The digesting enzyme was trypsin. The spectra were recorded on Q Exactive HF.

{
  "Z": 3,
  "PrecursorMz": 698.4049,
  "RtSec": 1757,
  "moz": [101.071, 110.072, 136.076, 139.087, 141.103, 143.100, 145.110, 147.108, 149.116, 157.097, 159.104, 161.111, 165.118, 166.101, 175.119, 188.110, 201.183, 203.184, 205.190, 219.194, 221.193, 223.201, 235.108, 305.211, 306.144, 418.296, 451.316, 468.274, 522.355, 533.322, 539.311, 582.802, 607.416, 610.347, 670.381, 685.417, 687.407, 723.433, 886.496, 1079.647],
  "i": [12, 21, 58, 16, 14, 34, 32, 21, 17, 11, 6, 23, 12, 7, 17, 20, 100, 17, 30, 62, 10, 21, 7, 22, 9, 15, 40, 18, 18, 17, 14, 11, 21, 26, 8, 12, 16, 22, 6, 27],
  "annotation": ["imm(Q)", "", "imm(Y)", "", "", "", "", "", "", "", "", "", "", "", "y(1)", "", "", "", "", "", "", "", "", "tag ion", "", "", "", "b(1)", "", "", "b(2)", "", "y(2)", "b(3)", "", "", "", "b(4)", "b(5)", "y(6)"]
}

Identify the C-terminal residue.
Arginine, i.e. R.

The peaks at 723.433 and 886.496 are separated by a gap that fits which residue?
The residue matching the gap of 163.063 is tyrosine (Y), residue mass 163.063.

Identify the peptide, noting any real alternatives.
[iTRAQ8plex]-YAALYQPLFDK[iTRAQ8plex]R
Match confidence: very high, 99%
Alternatives: none close